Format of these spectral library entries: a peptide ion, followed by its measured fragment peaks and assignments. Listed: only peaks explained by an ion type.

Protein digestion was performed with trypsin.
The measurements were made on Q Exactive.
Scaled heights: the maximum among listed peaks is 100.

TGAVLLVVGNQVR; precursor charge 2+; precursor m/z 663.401
1096.682	10 [y10],
997.619	62 [y9],
884.529	87 [y8],
771.449	100 [y7],
672.381	74 [y6],
655.351	8 [y6-NH3],
573.312	54 [y5],
442.267	19 [b5],
424.257	10 [b5-H2O],
414.271	7 [a5],
341.219	7 [internal-GAVL],
329.183	32 [b4],
311.172	12 [b4-H2O],
301.188	23 [a4],
300.131	9 [internal-GNQ],
230.114	92 [b3],
228.134	10 [internal-QV],
227.176	8 [internal-LL],
213.160	10 [internal-VL],
185.165	9 [internal-VL-CO],
175.120	36 [y1],
159.077	51 [b2],
101.071	8 [imm Q]
How sure: 99%